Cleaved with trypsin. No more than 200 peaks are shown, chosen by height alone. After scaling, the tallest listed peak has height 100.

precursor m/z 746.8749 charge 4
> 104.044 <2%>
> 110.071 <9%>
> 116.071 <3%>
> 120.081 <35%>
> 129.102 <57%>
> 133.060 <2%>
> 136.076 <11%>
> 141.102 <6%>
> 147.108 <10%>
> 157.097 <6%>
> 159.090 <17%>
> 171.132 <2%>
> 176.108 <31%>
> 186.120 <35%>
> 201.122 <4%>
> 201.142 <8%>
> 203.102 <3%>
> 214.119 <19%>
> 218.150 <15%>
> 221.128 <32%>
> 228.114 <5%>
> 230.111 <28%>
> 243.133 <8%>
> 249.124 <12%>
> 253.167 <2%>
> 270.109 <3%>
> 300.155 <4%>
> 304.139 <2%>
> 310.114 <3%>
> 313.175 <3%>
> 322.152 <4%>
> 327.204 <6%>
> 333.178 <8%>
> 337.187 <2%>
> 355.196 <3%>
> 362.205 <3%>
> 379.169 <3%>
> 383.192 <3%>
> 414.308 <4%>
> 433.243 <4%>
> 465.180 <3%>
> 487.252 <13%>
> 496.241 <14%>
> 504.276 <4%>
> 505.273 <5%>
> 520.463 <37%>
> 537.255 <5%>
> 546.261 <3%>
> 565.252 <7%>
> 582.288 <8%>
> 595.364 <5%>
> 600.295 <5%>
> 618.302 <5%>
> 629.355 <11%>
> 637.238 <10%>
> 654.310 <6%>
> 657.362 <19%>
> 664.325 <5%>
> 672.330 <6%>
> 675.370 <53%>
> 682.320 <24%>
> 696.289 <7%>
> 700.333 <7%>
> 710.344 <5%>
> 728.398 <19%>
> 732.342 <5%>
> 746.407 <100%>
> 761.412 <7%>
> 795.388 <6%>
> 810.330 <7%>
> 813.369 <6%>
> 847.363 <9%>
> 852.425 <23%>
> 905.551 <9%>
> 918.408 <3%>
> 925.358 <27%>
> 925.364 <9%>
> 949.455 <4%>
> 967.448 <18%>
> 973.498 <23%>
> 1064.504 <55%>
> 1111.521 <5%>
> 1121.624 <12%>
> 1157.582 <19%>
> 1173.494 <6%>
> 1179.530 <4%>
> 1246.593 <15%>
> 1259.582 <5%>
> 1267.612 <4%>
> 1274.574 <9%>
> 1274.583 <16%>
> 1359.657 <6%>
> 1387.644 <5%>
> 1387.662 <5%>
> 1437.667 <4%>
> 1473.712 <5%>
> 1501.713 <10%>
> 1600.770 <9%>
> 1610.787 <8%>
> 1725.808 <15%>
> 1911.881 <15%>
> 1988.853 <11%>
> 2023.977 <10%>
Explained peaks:
362.205 y4
433.243 y5
504.276 y6
761.412 y9
973.498 y11
487.252 y11++
1157.582 y13
243.133 b2
1111.521 b10
1274.583 b11
1387.662 b12
1501.713 b13
1600.770 b14
129.102 y1-H2O
1267.612 y14-H2O
1246.593 a11
1473.712 a13
110.071 imm(H)
120.081 imm(F)
136.076 imm(Y)
Likeliest peptide: IEADFIGHNNYINVVQPSPDGSLAASAGK - 90%
Mods: none; Molecular formula: C131H202N36O44; Error: +1.0 ppm; Explained intensity: 21%; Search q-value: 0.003; Measured neutral mass: 2983.470 Da